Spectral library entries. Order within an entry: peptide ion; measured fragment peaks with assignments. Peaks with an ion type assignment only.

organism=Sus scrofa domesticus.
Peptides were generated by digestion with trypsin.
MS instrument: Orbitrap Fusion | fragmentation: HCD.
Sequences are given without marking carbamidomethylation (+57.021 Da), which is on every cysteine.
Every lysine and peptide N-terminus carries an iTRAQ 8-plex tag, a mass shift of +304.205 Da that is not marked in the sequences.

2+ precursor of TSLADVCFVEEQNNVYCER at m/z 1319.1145
(792.436 100) <b5>
(493.288 46) <b2>
(406.256 34) <b1>
(606.373 34) <b3>
(475.277 30) <b2-H2O>
(677.409 29) <b4>
(175.119 28) <y1>
(578.378 25) <a3>
(627.256 23) <y4>
(891.507 22) <b6>
(588.363 22) <b3-H2O>
(1082.469 19) <y8>
(1340.553 18) <y10>
(1211.511 18) <y9>
(1051.536 14) <b7>
(954.412 13) <y7>
(464.193 12) <y3>
(840.367 12) <y6>
(726.324 10) <y5>
(1746.735 10) <y13>
(1439.620 10) <y11>
(1198.608 10) <b8>
(774.425 9) <b5-H2O>
(1845.801 9) <y14>
(465.294 9) <a2>
(447.166 9) <y3-NH3>
(610.228 8) <y4-NH3>
(1586.697 8) <y12>
Chance of being right: 99%

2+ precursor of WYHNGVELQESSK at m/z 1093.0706
(491.288 100) <b1>
(654.351 69) <b2>
(451.314 43) <y1>
(463.291 42) <a1>
(625.376 41) <y3>
(905.449 39) <b4>
(626.357 39) <a2>
(1190.587 34) <b7>
(791.409 32) <b3>
(763.418 31) <a3>
(595.798 29) <b7(2+)>
(962.468 26) <b5>
(754.426 25) <y4>
(110.072 25) <immonium H>
(1061.542 24) <b6>
(538.350 23) <y2>
(1033.546 22) <a6>
(1394.744 22) <y10>
Chance of being right: 99%